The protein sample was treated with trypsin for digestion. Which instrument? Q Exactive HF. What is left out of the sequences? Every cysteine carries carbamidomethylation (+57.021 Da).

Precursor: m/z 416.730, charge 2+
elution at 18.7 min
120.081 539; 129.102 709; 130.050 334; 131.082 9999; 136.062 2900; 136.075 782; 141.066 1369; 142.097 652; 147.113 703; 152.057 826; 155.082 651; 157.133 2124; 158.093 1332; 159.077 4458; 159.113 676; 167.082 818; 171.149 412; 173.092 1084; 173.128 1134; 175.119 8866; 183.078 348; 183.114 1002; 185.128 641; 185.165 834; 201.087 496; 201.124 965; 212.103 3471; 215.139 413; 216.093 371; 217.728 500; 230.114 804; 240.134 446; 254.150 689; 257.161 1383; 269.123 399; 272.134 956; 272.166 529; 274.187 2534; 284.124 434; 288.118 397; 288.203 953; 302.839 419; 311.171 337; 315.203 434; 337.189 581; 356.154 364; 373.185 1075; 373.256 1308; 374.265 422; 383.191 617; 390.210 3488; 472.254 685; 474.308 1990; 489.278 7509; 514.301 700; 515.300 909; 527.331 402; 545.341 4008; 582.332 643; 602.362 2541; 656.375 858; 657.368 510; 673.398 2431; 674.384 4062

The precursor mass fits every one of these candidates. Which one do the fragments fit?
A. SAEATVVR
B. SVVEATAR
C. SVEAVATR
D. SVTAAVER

The answer is A, SAEATVVR. Matches among the b and y ions: 8 for A, 1 for B, 1 for C and 1 for D.

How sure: 99%
Interpreted peaks: 175.119 [y1], 274.187 [y2], 373.256 [y3], 474.308 [y4], 545.341 [y5], 674.384 [y6], 159.077 [b2], 288.118 [b3], 158.093 [y1-NH3], 257.161 [y2-NH3], 527.331 [y5-H2O], 656.375 [y6-H2O], 141.066 [b2-H2O], 131.082 [a2], 155.082 [internal-AT-H2O], 173.092 [internal-AT], 173.128 [internal-TV-CO], 183.078 [internal-AE-H2O], 183.114 [internal-TV-H2O], 201.087 [internal-AE], 201.124 [internal-TV]